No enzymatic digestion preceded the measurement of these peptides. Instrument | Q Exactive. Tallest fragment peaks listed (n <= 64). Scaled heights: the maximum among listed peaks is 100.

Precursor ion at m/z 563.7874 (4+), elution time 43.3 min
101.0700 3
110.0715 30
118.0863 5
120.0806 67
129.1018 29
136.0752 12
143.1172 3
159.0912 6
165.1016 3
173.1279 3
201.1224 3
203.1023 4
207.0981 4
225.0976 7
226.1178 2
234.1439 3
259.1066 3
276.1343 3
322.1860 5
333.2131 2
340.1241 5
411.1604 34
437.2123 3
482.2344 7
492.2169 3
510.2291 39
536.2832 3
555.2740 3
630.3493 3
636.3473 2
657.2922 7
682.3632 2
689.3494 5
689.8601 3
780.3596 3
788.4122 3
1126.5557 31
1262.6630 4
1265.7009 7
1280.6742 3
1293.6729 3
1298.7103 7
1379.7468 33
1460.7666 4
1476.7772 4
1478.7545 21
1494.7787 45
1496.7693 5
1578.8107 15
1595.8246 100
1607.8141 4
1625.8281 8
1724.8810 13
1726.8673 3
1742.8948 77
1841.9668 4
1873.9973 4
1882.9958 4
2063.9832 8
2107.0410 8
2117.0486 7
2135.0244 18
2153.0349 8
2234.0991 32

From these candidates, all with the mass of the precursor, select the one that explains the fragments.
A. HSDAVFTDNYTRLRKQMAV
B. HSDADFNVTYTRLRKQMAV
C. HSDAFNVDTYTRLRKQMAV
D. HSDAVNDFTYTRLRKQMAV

A
How many b and y ions match? 14 for A, 8 for B, 8 for C and 10 for D.

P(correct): 99%
Peak assignments:
101.0700,Q immonium
110.0715,H immonium
118.0863,y1
120.0806,F immonium
136.0752,Y immonium
225.0976,b2
340.1241,b3
411.1604,b4
482.2344,a5
492.2169,b5-H2O
510.2291,b5
657.2922,b6
1126.5557,parent++
1265.7009,y10
1379.7468,y11
1476.7772,y12-H2O
1494.7787,y12
1578.8107,y13-NH3
1595.8246,y13
1724.8810,y14-H2O
1742.8948,y14
1841.9668,y15
2063.9832,b17
2107.0410,a18
2117.0486,b18-H2O
2135.0244,b18